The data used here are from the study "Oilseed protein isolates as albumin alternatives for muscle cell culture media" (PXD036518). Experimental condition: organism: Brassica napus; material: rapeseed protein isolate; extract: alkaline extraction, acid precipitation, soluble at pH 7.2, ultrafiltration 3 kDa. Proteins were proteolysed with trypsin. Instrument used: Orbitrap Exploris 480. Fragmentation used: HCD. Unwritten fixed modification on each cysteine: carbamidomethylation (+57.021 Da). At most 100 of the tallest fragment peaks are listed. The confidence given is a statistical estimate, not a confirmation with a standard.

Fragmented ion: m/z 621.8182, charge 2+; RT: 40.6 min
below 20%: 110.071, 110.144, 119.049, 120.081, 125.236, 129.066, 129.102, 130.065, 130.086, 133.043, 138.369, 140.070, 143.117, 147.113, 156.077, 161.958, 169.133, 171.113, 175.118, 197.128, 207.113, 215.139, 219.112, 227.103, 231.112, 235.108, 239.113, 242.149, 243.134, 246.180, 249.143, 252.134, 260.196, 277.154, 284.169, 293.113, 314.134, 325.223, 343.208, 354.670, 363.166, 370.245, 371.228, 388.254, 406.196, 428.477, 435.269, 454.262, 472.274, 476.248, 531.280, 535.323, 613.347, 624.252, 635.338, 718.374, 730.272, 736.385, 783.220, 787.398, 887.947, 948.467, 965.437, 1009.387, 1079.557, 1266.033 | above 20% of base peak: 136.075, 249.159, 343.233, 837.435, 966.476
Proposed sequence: YLETTYEPVK
Confidence: 99%
Other candidates: none found
Modified residues: none; Theoretical neutral mass: 1241.6180 Da; Share of listed intensity explained: 74%; Backbone bonds with an ion: 9 of 9; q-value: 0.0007; Neutral mass: 1241.622 Da
Peak identities: y1-H2O = 129.10 | y1-NH3 = 130.09 | imm Y = 136.08 | y1 = 147.11 | PV-CO internal = 169.13 | PV internal = 197.13 | LE-CO internal = 215.14 | EP internal = 227.10 | LE internal = 243.13 | y2 = 246.18 | a2 = 249.16 | b2 = 277.15 | YE internal = 293.11 | y3-H2O = 325.22 | y3 = 343.23 | b3 = 406.20 | y4-H2O = 454.26 | y4 = 472.27 | y9-H2O^2+ = 531.28 | y5 = 635.34 | y6-H2O = 718.37 | y6 = 736.39 | y7 = 837.44 | y8-H2O = 948.47 | y8 = 966.48 | y9 = 1079.56